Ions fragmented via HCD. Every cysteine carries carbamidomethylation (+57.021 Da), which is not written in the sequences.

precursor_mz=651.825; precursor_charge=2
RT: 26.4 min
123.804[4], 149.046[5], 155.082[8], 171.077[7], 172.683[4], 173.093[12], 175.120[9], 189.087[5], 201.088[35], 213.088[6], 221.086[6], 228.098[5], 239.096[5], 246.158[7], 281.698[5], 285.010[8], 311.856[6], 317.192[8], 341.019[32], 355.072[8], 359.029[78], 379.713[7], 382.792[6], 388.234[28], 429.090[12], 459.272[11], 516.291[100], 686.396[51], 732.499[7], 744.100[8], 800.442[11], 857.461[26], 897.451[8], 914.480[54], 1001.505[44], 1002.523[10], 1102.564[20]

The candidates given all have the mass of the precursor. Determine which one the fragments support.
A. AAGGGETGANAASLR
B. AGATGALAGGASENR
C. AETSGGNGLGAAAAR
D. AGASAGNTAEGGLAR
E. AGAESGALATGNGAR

Result: C, AETSGGNGLGAAAAR.

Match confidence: almost certain
Peak identities: 175.120 -> y1; 246.158 -> y2; 317.192 -> y3; 388.234 -> y4; 459.272 -> y5; 516.291 -> y6; 686.396 -> y8; 800.442 -> y9; 857.461 -> y10; 914.480 -> y11; 1001.505 -> y12; 1102.564 -> y13; 201.088 -> b2; 897.451 -> y11-NH3; 173.093 -> a2; 171.077 -> internal TS-H2O; 189.087 -> internal TS